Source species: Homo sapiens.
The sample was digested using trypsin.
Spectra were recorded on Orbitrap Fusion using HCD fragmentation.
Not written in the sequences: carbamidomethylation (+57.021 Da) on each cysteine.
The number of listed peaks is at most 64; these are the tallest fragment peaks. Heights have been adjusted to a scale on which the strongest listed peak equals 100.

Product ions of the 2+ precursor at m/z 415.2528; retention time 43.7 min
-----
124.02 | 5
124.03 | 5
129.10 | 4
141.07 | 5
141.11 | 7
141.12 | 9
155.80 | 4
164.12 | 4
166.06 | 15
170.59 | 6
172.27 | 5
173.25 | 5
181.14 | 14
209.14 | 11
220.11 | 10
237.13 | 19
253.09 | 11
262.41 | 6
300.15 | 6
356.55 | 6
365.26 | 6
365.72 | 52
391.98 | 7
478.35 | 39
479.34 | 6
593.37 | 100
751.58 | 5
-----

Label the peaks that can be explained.
y1 at 181.14 | y3 at 365.26 | y4 at 478.35 | y5 at 593.37 | y6 2+ at 365.72 | b2 at 237.13 | a2 at 209.14 | int(HD) at 253.09 | int(DLA) at 300.15

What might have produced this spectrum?
- VHDLALR(+6.02) (99%)

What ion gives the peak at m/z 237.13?
That peak, m/z 237.13, is b2: the first 2 residues (VH), charge 1+.

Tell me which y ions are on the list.
y1, y3, y4, y5 and y6.

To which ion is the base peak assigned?
m/z 593.37: y5, the last 5 residues (DLALR), charge 1+.